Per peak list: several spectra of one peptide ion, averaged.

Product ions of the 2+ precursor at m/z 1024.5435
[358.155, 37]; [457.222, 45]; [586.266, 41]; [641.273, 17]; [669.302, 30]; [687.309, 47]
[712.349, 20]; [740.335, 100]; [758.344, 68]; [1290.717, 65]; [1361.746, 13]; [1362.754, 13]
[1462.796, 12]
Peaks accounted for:
m/z 740.335: b7-H2O
m/z 758.344: b7
m/z 1290.717: y12
m/z 687.309: b6
m/z 457.222: b4
m/z 586.266: b5
m/z 358.155: b3
m/z 669.302: b6-H2O
m/z 1361.746: y13
m/z 1362.754: y13 iso1
m/z 1462.796: y14
Proposed peptide: DELVETAPVIAEAVSYLTK, probability 90%
PTMs: none
Calculated mass: 2047.0725 Da
Intensity explained: 93%
Backbone bonds with an ion: 5 of 18
Order taken from the database: D1-L3, P8-K19

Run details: The sample was sourced from Zea mays. Peptides were fragmented with CID.